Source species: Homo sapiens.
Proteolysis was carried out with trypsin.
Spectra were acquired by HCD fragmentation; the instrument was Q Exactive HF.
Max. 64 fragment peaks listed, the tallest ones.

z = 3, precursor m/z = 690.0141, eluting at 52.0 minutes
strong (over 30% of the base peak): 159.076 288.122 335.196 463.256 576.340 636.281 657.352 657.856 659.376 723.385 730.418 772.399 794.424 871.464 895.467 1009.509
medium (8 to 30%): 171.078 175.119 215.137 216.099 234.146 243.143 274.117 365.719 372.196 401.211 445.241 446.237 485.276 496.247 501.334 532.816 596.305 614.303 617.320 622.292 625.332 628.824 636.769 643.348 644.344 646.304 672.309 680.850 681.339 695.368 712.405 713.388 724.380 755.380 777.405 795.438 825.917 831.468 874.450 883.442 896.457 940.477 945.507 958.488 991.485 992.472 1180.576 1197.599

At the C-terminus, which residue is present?
K = lysine.

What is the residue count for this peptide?
The peptide has 19 residues.

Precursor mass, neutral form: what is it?
Mass (neutral) 2067.020 Da, computed as (m/z − 1.00728) × 3.

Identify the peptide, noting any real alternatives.
SAELNKEVSTNTAM(+15.99)IQTSK
Posterior probability: 0.99

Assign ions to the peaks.
234.146,y2+
335.196,y3+
463.256,y4+
576.340,y5+
723.385,y6+
794.424,y7+
895.467,y8+
1009.509,y9+
1197.599,y11+
777.405,y14++
159.076,b2+
288.122,b3+
401.211,b4+
643.348,b6+
772.399,b7+
871.464,b8+
958.488,b9+
445.241,y4-H2O+
446.237,y4-NH3+
659.376,y6-CH4SO+
730.418,y7-CH4SO+
831.468,y8-CH4SO+
945.507,y9-CH4SO+
991.485,y9-H2O+
992.472,y9-NH3+
496.247,y9-H2O++
1180.576,y11-NH3+
825.917,y15-NH3++
625.332,b6-H2O+
940.477,b9-H2O+
628.824,b12-H2O++
485.276,internal ELNK

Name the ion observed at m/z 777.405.
The peak at m/z 777.405 is y14++: the last 14 residues (KEVSTNTAMIQTSK), charge 2+.